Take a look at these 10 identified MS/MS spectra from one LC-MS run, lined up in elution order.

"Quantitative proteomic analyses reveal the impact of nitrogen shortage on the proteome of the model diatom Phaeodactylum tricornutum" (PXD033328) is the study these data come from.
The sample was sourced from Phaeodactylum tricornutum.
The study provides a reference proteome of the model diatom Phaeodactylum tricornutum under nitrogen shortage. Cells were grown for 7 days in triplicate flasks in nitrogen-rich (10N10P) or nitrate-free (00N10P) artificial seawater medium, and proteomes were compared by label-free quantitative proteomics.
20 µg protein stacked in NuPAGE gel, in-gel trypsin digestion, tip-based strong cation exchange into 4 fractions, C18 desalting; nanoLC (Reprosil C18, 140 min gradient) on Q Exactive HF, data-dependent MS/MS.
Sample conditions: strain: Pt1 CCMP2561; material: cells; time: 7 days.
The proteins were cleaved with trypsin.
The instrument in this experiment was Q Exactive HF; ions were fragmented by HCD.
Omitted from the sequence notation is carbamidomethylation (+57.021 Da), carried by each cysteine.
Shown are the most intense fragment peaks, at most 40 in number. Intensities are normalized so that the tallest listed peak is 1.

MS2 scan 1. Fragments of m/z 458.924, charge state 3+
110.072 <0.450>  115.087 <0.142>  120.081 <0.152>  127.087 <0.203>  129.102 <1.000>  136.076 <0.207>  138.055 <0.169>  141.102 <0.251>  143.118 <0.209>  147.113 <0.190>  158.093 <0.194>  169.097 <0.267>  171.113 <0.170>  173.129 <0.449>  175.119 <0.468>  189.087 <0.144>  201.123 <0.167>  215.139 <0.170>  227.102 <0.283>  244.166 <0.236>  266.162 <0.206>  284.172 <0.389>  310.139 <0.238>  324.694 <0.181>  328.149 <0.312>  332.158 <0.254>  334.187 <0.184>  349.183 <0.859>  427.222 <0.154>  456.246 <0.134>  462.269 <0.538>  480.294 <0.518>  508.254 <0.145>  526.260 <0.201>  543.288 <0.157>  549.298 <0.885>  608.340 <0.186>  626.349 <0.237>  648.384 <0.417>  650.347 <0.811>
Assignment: VAKPETVTSISSR
Confidence: 0.99
Molecular formula: C58H103N17O21; Calculated mass: 1373.7514 Da; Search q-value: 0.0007; Source protein: TNase-like domain-containing protein (PHATRDRAFT_50440, B7GE46); Position in protein: 911-923; Observed mass: 1373.750 Da
Fragment ions:
110.072 <0.450>(none)  115.087 <0.142>(none)  120.081 <0.152>(none)  127.087 <0.203>(none)  129.102 <1.000>(none)  136.076 <0.207>(none)  138.055 <0.169>(none)  141.102 <0.251>(b3-H2O²⁺)  143.118 <0.209>(a2)  147.113 <0.190>(none)  158.093 <0.194>(y1-NH3)  169.097 <0.267>(none)  171.113 <0.170>(b2)  173.129 <0.449>(int. TV-CO)  175.119 <0.468>(y1)  189.087 <0.144>(int. TS)  201.123 <0.167>(int. TV)  215.139 <0.170>(none)  227.102 <0.283>(int. PE)  244.166 <0.236>(none)  266.162 <0.206>(none)  284.172 <0.389>(none)  310.139 <0.238>(int. PET-H2O)  324.694 <0.181>(none)  328.149 <0.312>(int. PET)  332.158 <0.254>(y3-NH3)  334.187 <0.184>(none)  349.183 <0.859>(y3)  427.222 <0.154>(int. PETV)  456.246 <0.134>(int. KPET)  462.269 <0.538>(y4)  480.294 <0.518>(none)  508.254 <0.145>(none)  526.260 <0.201>(none)  543.288 <0.157>(none)  549.298 <0.885>(y5)  608.340 <0.186>(b6-H2O)  626.349 <0.237>(b6)  648.384 <0.417>(none)  650.347 <0.811>(y6)

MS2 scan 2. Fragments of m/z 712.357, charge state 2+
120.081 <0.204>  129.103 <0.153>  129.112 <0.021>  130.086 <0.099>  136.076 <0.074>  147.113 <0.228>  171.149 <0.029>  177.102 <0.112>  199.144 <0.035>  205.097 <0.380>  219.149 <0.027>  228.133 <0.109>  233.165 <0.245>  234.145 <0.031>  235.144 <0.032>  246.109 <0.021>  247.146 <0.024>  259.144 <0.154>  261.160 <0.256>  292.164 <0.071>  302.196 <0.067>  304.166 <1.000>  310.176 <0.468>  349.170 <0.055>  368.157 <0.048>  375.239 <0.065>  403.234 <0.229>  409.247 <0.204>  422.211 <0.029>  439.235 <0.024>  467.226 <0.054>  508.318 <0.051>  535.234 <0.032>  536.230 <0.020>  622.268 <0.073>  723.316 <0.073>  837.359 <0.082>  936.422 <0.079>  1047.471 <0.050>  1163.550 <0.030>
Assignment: IFVQVNTSGEDSK
Confidence: 0.99
Molecular formula: C61H98N16O23; Calculated mass: 1422.6991 Da; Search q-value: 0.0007; Source protein: Alanine racemase N-terminal domain-containing protein (PTTT1_LOCUS34005, A0A8J9T0F7); Position in protein: 145-157; Observed mass: 1422.699 Da
Fragment ions:
120.081 <0.204>(imm F)  129.103 <0.153>(y1-H2O)  129.112 <0.021>(none)  130.086 <0.099>(y1-NH3)  136.076 <0.074>(none)  147.113 <0.228>(y1)  171.149 <0.029>(none)  177.102 <0.112>(none)  199.144 <0.035>(none)  205.097 <0.380>(none)  219.149 <0.027>(none)  228.133 <0.109>(none)  233.165 <0.245>(a2)  234.145 <0.031>(y2)  235.144 <0.032>(none)  246.109 <0.021>(int. TSG)  247.146 <0.024>(none)  259.144 <0.154>(none)  261.160 <0.256>(b2)  292.164 <0.071>(none)  302.196 <0.067>(none)  304.166 <1.000>(none)  310.176 <0.468>(none)  349.170 <0.055>(y3)  368.157 <0.048>(none)  375.239 <0.065>(none)  403.234 <0.229>(none)  409.247 <0.204>(none)  422.211 <0.029>(none)  439.235 <0.024>(none)  467.226 <0.054>(none)  508.318 <0.051>(none)  535.234 <0.032>(y5)  536.230 <0.020>(none)  622.268 <0.073>(y6)  723.316 <0.073>(y7)  837.359 <0.082>(y8)  936.422 <0.079>(y9)  1047.471 <0.050>(none)  1163.550 <0.030>(y11)

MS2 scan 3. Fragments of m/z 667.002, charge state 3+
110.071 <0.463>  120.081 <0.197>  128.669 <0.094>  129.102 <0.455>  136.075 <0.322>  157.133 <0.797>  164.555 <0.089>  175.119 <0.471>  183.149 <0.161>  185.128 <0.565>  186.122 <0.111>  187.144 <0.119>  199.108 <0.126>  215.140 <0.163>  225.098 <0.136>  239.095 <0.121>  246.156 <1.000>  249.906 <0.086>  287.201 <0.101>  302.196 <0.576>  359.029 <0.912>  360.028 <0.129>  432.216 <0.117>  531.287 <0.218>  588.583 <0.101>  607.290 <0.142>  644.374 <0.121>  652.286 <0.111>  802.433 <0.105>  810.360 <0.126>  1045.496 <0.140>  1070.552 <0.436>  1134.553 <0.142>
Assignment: IAEVDSHIGAAM[Oxidation]SGLVADAR
Confidence: 0.90
Molecular formula: C83H139N25O30S; Calculated mass: 1997.9840 Da; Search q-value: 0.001; Source protein: Uncharacterized protein (PTTT1_LOCUS7351, A0A8J9S3F7); Position in protein: 44-63; Observed mass: 1997.984 Da
Fragment ions:
110.071 <0.463>(imm H)  120.081 <0.197>(none)  128.669 <0.094>(none)  129.102 <0.455>(none)  136.075 <0.322>(none)  157.133 <0.797>(a2)  164.555 <0.089>(none)  175.119 <0.471>(y1)  183.149 <0.161>(none)  185.128 <0.565>(b2)  186.122 <0.111>(none)  187.144 <0.119>(none)  199.108 <0.126>(none)  215.140 <0.163>(none)  225.098 <0.136>(int. SH)  239.095 <0.121>(none)  246.156 <1.000>(y2)  249.906 <0.086>(none)  287.201 <0.101>(none)  302.196 <0.576>(none)  359.029 <0.912>(none)  360.028 <0.129>(none)  432.216 <0.117>(y4)  531.287 <0.218>(y5)  588.583 <0.101>(none)  607.290 <0.142>(none)  644.374 <0.121>(y6)  652.286 <0.111>(none)  802.433 <0.105>(none)  810.360 <0.126>(none)  1045.496 <0.140>(none)  1070.552 <0.436>(y12-CH4SO)  1134.553 <0.142>(y12)

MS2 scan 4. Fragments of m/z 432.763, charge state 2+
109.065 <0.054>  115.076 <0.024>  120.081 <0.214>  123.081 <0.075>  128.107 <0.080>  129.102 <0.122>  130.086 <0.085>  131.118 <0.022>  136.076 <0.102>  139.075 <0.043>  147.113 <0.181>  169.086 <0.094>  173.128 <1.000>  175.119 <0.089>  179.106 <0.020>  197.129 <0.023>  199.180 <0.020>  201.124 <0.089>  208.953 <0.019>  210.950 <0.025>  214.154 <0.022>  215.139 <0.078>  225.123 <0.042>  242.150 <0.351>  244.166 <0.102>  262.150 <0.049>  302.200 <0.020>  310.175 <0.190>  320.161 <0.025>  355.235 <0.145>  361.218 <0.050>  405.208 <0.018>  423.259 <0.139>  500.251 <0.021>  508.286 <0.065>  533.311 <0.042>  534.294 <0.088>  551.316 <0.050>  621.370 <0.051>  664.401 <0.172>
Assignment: SIIQLYK
Confidence: 0.99
Molecular formula: C41H69N9O11; Calculated mass: 863.5117 Da; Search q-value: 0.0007; Source protein: Transaldolase (PTTT1_LOCUS7228, A0A8J9X1Q8); Position in protein: 40-46; Observed mass: 863.511 Da
Fragment ions:
109.065 <0.054>(none)  115.076 <0.024>(none)  120.081 <0.214>(none)  123.081 <0.075>(none)  128.107 <0.080>(none)  129.102 <0.122>(y1-H2O)  130.086 <0.085>(y1-NH3)  131.118 <0.022>(none)  136.076 <0.102>(imm Y)  139.075 <0.043>(none)  147.113 <0.181>(y1)  169.086 <0.094>(none)  173.128 <1.000>(a2)  175.119 <0.089>(none)  179.106 <0.020>(none)  197.129 <0.023>(none)  199.180 <0.020>(none)  201.124 <0.089>(b2)  208.953 <0.019>(none)  210.950 <0.025>(none)  214.154 <0.022>(int. IQ-CO)  215.139 <0.078>(none)  225.123 <0.042>(none)  242.150 <0.351>(int. IQ)  244.166 <0.102>(none)  262.150 <0.049>(none)  302.200 <0.020>(none)  310.175 <0.190>(y2)  320.161 <0.025>(none)  355.235 <0.145>(int. IIQ)  361.218 <0.050>(none)  405.208 <0.018>(none)  423.259 <0.139>(y3)  500.251 <0.021>(none)  508.286 <0.065>(none)  533.311 <0.042>(y4-H2O)  534.294 <0.088>(y4-NH3)  551.316 <0.050>(y4)  621.370 <0.051>(none)  664.401 <0.172>(y5)

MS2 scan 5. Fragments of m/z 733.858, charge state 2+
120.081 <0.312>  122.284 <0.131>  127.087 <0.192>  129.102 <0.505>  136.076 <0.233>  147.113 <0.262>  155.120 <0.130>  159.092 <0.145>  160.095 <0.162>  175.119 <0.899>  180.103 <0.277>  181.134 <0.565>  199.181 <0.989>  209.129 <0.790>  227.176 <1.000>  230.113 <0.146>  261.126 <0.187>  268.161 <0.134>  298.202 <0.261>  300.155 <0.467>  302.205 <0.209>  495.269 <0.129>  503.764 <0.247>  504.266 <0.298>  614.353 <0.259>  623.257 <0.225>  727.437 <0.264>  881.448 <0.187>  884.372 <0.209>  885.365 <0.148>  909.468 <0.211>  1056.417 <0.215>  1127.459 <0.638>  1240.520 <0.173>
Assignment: ILIAGDNFGCGSSR
Confidence: 0.90
Molecular formula: C61H99N19O21S; Calculated mass: 1465.6984 Da; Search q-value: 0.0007; Source protein: 3-isopropylmalate dehydratase (PTTT1_LOCUS3400, A0A8J9RZE3); Position in protein: 284-297; Observed mass: 1465.701 Da
Fragment ions:
120.081 <0.312>(imm F)  122.284 <0.131>(none)  127.087 <0.192>(none)  129.102 <0.505>(none)  136.076 <0.233>(none)  147.113 <0.262>(none)  155.120 <0.130>(none)  159.092 <0.145>(none)  160.095 <0.162>(none)  175.119 <0.899>(y1)  180.103 <0.277>(none)  181.134 <0.565>(none)  199.181 <0.989>(a2)  209.129 <0.790>(none)  227.176 <1.000>(b2)  230.113 <0.146>(none)  261.126 <0.187>(none)  268.161 <0.134>(none)  298.202 <0.261>(none)  300.155 <0.467>(none)  302.205 <0.209>(none)  495.269 <0.129>(none)  503.764 <0.247>(none)  504.266 <0.298>(none)  614.353 <0.259>(none)  623.257 <0.225>(y6)  727.437 <0.264>(none)  881.448 <0.187>(none)  884.372 <0.209>(y8)  885.365 <0.148>(none)  909.468 <0.211>(none)  1056.417 <0.215>(y10)  1127.459 <0.638>(y11)  1240.520 <0.173>(none)

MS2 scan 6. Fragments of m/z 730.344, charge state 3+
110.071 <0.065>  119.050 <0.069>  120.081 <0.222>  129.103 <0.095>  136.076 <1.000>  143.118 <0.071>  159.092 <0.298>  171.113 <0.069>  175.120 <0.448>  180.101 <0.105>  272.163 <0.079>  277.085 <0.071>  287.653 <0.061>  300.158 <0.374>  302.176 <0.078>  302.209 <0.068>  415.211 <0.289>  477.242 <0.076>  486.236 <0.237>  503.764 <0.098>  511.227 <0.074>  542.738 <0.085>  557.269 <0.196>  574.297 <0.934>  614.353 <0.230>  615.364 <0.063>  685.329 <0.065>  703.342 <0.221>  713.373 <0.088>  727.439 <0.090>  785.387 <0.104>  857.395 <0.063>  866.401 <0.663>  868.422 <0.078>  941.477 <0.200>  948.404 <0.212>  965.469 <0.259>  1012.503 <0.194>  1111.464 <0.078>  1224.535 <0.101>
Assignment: NPEHGPVGCYLVYEPTSGGR
Confidence: 0.90
Molecular formula: C95H141N27O31S; Calculated mass: 2188.0008 Da; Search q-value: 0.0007; Source protein: Immune mapped protein 2 N-terminal domain-containing protein (PTTT1_LOCUS31481, A0A8J9S891); Position in protein: 20-39; Observed mass: 2188.010 Da
Fragment ions:
110.071 <0.065>(imm H)  119.050 <0.069>(none)  120.081 <0.222>(none)  129.103 <0.095>(none)  136.076 <1.000>(imm Y)  143.118 <0.071>(none)  159.092 <0.298>(none)  171.113 <0.069>(none)  175.120 <0.448>(y1)  180.101 <0.105>(none)  272.163 <0.079>(none)  277.085 <0.071>(none)  287.653 <0.061>(y6²⁺)  300.158 <0.374>(none)  302.176 <0.078>(none)  302.209 <0.068>(none)  415.211 <0.289>(none)  477.242 <0.076>(y5)  486.236 <0.237>(none)  503.764 <0.098>(none)  511.227 <0.074>(none)  542.738 <0.085>(none)  557.269 <0.196>(y6-NH3)  574.297 <0.934>(y6)  614.353 <0.230>(none)  615.364 <0.063>(none)  685.329 <0.065>(y7-H2O)  703.342 <0.221>(y7)  713.373 <0.088>(none)  727.439 <0.090>(none)  785.387 <0.104>(none)  857.395 <0.063>(none)  866.401 <0.663>(y8)  868.422 <0.078>(none)  941.477 <0.200>(none)  948.404 <0.212>(b9)  965.469 <0.259>(y9)  1012.503 <0.194>(none)  1111.464 <0.078>(b10)  1224.535 <0.101>(b11)

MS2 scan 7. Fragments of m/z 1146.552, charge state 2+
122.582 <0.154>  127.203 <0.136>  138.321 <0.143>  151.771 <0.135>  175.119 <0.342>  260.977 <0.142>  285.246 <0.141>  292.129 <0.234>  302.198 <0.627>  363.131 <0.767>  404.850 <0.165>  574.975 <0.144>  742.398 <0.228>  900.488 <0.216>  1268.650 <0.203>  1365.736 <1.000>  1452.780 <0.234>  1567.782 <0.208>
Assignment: M[Oxidation]SQYQADSPPSLALQQQIDR
Confidence: 0.90
Molecular formula: C96H154N28O35S; Calculated mass: 2291.0852 Da; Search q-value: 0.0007; Observed mass: 2291.089 Da
Fragment ions:
122.582 <0.154>(none)  127.203 <0.136>(none)  138.321 <0.143>(none)  151.771 <0.135>(none)  175.119 <0.342>(y1)  260.977 <0.142>(none)  285.246 <0.141>(none)  292.129 <0.234>(int. QY)  302.198 <0.627>(none)  363.131 <0.767>(b3)  404.850 <0.165>(none)  574.975 <0.144>(none)  742.398 <0.228>(none)  900.488 <0.216>(y7)  1268.650 <0.203>(none)  1365.736 <1.000>(y12)  1452.780 <0.234>(y13)  1567.782 <0.208>(y14)

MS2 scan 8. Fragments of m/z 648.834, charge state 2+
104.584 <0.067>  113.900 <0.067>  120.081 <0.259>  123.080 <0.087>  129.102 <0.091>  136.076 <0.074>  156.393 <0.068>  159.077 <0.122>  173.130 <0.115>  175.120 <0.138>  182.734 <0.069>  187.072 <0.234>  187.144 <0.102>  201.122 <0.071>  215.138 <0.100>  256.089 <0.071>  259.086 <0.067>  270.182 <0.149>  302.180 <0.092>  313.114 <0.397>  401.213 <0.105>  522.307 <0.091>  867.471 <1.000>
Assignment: DASGVPTFLFSR
Confidence: 0.90
Molecular formula: C59H89N15O18; Calculated mass: 1295.6510 Da; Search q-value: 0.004; Source protein: DSBA-like thioredoxin domain-containing protein (PTTT1_LOCUS1151, A0A8J9S1C3); Position in protein: 222-233; Observed mass: 1295.653 Da
Fragment ions:
104.584 <0.067>(none)  113.900 <0.067>(none)  120.081 <0.259>(imm F)  123.080 <0.087>(none)  129.102 <0.091>(none)  136.076 <0.074>(none)  156.393 <0.068>(none)  159.077 <0.122>(a2)  173.130 <0.115>(none)  175.120 <0.138>(y1)  182.734 <0.069>(none)  187.072 <0.234>(b2)  187.144 <0.102>(none)  201.122 <0.071>(none)  215.138 <0.100>(none)  256.089 <0.071>(b3-H2O)  259.086 <0.067>(none)  270.182 <0.149>(none)  302.180 <0.092>(none)  313.114 <0.397>(b4-H2O)  401.213 <0.105>(none)  522.307 <0.091>(y4)  867.471 <1.000>(y7)

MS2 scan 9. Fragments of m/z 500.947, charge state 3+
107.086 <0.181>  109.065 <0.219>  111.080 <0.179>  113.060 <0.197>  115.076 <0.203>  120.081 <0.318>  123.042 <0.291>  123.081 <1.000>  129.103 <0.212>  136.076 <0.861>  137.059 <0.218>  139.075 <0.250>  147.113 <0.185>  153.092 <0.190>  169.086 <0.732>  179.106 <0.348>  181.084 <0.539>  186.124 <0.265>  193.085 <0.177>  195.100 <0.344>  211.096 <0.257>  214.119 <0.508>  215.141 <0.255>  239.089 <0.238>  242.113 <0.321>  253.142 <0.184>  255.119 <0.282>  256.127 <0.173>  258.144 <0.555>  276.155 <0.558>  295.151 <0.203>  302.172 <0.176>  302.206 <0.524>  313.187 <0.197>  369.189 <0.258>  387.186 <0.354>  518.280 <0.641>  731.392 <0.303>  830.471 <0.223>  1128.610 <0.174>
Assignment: ASTIAQVVNVLEEK
Confidence: 0.90
Molecular formula: C65H113N17O23; Calculated mass: 1499.8195 Da; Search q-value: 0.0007; Source protein: ATP synthase subunit alpha, chloroplastic (atpA, A0T0F1); Position in protein: 203-216; Observed mass: 1499.819 Da
Fragment ions:
107.086 <0.181>(none)  109.065 <0.219>(none)  111.080 <0.179>(none)  113.060 <0.197>(none)  115.076 <0.203>(none)  120.081 <0.318>(none)  123.042 <0.291>(none)  123.081 <1.000>(none)  129.103 <0.212>(y1-H2O)  136.076 <0.861>(none)  137.059 <0.218>(none)  139.075 <0.250>(none)  147.113 <0.185>(y1)  153.092 <0.190>(none)  169.086 <0.732>(none)  179.106 <0.348>(none)  181.084 <0.539>(none)  186.124 <0.265>(none)  193.085 <0.177>(none)  195.100 <0.344>(none)  211.096 <0.257>(none)  214.119 <0.508>(none)  215.141 <0.255>(none)  239.089 <0.238>(none)  242.113 <0.321>(b3-H2O)  253.142 <0.184>(none)  255.119 <0.282>(none)  256.127 <0.173>(none)  258.144 <0.555>(y2-H2O)  276.155 <0.558>(y2)  295.151 <0.203>(none)  302.172 <0.176>(int. STI)  302.206 <0.524>(none)  313.187 <0.197>(int. IAQ)  369.189 <0.258>(none)  387.186 <0.354>(y3-H2O)  518.280 <0.641>(y4)  731.392 <0.303>(y6)  830.471 <0.223>(y7)  1128.610 <0.174>(y10)

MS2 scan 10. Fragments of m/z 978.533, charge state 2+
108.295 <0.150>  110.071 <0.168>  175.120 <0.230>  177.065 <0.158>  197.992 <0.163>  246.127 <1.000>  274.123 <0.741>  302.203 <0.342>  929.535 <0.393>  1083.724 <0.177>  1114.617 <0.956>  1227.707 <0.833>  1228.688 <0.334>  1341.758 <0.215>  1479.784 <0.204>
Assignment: CIVDQLLGQGSEVVALVR
Confidence: 0.90
Molecular formula: C84H146N24O27S; Calculated mass: 1955.0510 Da; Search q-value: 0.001; Source protein: NAD(P)-binding domain-containing protein (PHATRDRAFT_26382, B7FVE3); Position in protein: 58-75; Observed mass: 1955.051 Da
Fragment ions:
108.295 <0.150>(none)  110.071 <0.168>(none)  175.120 <0.230>(y1)  177.065 <0.158>(none)  197.992 <0.163>(none)  246.127 <1.000>(a2)  274.123 <0.741>(b2)  302.203 <0.342>(none)  929.535 <0.393>(y9)  1083.724 <0.177>(none)  1114.617 <0.956>(y11)  1227.707 <0.833>(y12)  1228.688 <0.334>(none)  1341.758 <0.215>(none)  1479.784 <0.204>(none)